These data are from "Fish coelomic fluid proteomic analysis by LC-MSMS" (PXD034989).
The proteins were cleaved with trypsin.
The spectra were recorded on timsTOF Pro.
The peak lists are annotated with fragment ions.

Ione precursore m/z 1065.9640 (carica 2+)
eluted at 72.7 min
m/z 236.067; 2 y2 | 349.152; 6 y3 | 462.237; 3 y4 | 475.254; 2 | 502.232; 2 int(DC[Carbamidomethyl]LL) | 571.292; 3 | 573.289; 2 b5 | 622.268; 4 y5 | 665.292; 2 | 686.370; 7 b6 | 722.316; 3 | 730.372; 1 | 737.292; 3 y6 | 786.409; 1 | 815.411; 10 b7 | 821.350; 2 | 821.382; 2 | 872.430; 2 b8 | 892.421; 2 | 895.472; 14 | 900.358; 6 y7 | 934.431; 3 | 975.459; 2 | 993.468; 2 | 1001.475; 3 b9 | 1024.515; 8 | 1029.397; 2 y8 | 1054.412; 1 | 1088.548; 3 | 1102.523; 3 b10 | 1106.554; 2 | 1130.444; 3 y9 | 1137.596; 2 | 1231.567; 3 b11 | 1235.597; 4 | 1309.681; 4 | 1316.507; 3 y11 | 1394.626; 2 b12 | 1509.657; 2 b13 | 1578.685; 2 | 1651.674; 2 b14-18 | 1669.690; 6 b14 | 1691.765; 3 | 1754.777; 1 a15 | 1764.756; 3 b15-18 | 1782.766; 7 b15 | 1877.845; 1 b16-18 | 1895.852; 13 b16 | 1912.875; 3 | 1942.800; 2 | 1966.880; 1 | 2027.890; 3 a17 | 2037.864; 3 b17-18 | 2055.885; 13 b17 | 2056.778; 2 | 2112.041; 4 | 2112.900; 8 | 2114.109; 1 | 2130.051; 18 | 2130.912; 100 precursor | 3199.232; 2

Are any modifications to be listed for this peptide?
Yes - carbamidomethylation on C14 and carbamidomethylation on C17.

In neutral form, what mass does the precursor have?
Subtract 1.00728 from the m/z and multiply the result by 2: 2129.913 Da.

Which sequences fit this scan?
{"SELKDIEGETEYDC[Carbamidomethyl]LLC[Carbamidomethyl]G": "99%"}
Likely also present: IFVDSC[Carbamidomethyl]VATLEPNINANPR (2+, m/z 1065.53): b4 475.254, y5 571.292, b6 722.316, b7 821.382, b8 892.421, y8 895.472, b9 993.468, y9 1024.515, b10 1106.554, y10 1137.596, b11 1235.597, y12 1309.681